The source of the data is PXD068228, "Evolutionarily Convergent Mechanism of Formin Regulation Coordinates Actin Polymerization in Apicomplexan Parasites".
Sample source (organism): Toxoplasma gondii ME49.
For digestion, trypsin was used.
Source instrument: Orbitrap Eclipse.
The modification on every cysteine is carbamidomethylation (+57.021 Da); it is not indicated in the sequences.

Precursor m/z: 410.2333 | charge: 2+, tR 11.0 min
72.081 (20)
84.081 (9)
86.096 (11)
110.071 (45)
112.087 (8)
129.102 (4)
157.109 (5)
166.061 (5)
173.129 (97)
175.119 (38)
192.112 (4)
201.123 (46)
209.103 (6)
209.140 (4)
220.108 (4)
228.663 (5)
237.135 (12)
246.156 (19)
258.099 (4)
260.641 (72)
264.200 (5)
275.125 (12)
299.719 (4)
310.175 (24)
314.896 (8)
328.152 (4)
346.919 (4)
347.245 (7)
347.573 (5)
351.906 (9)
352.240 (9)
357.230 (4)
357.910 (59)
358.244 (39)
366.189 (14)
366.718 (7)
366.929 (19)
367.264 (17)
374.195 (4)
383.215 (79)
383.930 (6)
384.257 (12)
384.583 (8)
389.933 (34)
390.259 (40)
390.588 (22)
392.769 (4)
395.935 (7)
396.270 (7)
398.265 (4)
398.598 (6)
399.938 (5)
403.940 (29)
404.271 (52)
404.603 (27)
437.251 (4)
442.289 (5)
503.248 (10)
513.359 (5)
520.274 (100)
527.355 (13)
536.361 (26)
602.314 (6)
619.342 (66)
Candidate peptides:
* SLVHHAR: 0.99
PTMs: none; Mass error: +1.1 ppm; Share of listed intensity explained: 57%; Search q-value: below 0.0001
Peak labels: 72.08 = imm. V, 86.10 = imm. L/I, 110.07 = imm. H, 112.09 = imm. R-NH3, 157.11 = y1-H2O, 173.13 = a2, 175.12 = y1, 201.12 = b2, 209.10 = int. HA, 209.14 = int. VH-CO, 237.14 = int. VH, 246.16 = y2, 260.64 = y4(2+), 275.13 = int. HH, 310.18 = y5(2+), 366.19 = y3-NH3, 366.72 = y6(2+), 374.20 = int. VHH, 383.22 = y3, 437.25 = b4, 503.25 = y4-NH3, 520.27 = y4, 602.31 = y5-NH3, 619.34 = y5